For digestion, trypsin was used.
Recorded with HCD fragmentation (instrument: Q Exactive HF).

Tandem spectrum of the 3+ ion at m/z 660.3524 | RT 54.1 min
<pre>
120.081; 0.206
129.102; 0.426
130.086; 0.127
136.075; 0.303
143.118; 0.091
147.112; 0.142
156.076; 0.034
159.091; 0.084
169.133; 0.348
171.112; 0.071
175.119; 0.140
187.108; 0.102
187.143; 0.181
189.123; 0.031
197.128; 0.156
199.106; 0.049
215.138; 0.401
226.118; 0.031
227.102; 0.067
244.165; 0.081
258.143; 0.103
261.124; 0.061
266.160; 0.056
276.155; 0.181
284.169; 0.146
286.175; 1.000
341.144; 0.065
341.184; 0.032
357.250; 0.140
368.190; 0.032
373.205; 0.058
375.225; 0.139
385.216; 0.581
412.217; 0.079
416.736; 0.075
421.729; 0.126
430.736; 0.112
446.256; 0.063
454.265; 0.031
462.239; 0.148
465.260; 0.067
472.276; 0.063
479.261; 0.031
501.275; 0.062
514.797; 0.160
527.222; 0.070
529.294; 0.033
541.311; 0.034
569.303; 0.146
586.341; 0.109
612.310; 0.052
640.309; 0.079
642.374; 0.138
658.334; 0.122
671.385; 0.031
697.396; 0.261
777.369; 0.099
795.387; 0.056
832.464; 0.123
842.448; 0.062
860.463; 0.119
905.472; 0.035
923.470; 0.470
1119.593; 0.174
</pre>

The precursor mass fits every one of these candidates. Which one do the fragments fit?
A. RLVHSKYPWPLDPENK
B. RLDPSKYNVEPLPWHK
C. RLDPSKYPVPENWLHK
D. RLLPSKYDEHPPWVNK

C (RLDPSKYPVPENWLHK). Totals of matched b and y ions: 1 for A, 8 for B, 11 for C and 1 for D.

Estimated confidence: near certain
Assigned peaks: 129.102 y1-H2O+ | 130.086 y1-NH3+ | 136.075 Imm-Y | 147.112 y1+ | 159.091 Imm-W | 266.160 y2-H2O+ | 284.169 y2+ | 341.144 PEN internal | 368.190 b3-NH3+ | 385.216 b3+ | 421.729 b7-H2O++ | 430.736 b7++ | 462.239 y7++ | 479.261 b8++ | 527.222 PENW internal | 541.311 a5+ | 569.303 b5+ | 640.309 PENWL internal | 697.396 b6+ | 777.369 PENWLH internal | 832.464 a7+ | 842.448 b7-H2O+ | 860.463 b7+ | 905.472 y7-H2O+ | 923.470 y7+ | 1119.593 y9+